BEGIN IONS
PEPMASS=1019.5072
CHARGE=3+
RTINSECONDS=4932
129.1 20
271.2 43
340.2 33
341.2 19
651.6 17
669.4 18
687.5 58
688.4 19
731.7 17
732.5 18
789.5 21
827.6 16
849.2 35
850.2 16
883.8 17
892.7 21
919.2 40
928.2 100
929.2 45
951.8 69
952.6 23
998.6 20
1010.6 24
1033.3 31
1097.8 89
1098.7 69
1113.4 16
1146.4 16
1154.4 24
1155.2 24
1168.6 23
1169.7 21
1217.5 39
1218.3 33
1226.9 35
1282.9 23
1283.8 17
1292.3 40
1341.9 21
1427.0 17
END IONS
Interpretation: GDSVSKLPKGPSEN(+0.98)GELSAPLELGSMVNGVS
Assignment confidence: 0.70
Alternative assignments: none found
Annotated peaks: 651.6 [b20 3+], 669.4 [b7-H2O], 687.5 [b7], 688.4 [b7 isotope], 732.5 [b22 3+ or y8-H2O], 849.2 [b17 2+], 892.7 [b18 2+], 919.2 [b19-H2O 2+], 928.2 [b19 2+], 951.8 [b29 3+], 1033.3 [b21 2+], 1097.8 [b22 2+], 1154.4 [b23 2+], 1282.9 [b26-H2O 2+ or b13], 1427.0 [b29 2+]

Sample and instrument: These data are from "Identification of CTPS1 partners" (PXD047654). The sample derives from Homo sapiens. The study asks which proteins associate with the CTP synthetase CTPS1. GFP-tagged CTPS1 or GFP alone was stably expressed in CTPS1-knockout HEK293T cells and pulled down with anti-GFP beads for interactor identification by LC-MS/MS, with four independent samples per bait. Conditions of this sample: strain: HEK293T; material: cells; extract: GFP-Trap immunoprecipitate, on-bead tryptic digest. Proteins were subjected to digestion with trypsin. Data were collected with HCD fragmentation on Orbitrap Fusion. Expect fragment mass errors of up to 0.5 m/z.